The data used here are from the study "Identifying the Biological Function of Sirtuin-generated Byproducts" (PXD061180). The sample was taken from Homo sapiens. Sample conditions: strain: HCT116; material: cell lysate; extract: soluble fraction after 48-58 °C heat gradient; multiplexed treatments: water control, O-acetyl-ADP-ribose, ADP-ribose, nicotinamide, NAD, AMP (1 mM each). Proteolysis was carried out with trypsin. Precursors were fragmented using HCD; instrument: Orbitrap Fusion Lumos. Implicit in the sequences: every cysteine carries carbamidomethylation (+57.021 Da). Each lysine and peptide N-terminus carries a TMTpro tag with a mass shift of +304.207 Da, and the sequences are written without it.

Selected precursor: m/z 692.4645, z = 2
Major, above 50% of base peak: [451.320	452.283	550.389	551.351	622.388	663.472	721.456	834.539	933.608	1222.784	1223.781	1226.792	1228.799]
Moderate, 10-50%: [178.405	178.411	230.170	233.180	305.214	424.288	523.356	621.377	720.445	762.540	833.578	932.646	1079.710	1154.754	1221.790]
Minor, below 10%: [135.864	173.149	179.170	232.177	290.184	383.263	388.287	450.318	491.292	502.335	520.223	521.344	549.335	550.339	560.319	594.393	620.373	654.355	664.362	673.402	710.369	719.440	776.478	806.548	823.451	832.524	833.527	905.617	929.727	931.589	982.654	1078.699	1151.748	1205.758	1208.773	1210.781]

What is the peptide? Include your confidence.
FLGVIVK
Posterior probability: 0.90

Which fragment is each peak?
b(4)	721.456
y(1)	451.320
b(5)	834.539
b(1)	452.283
b(3)	622.388
y(3)	663.472
b(6)	933.608
y(2)	550.389
y(4)	762.540
y(6)	932.646
cleaved tag	305.214
a(1)	424.288
a(3)	594.393
a(5)	806.548
a(6)	905.617
internal LGVI	383.263

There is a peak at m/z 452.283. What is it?
The peak at m/z 452.283 belongs to b(1), i.e. the first residue (F), charge 1+.

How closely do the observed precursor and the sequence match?
The calculated m/z equals 692.4646; accordingly, the error equals -0.1 ppm.

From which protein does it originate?
Zinc finger protein 280C (ZNF280C, Q8ND82), residues 267 to 273.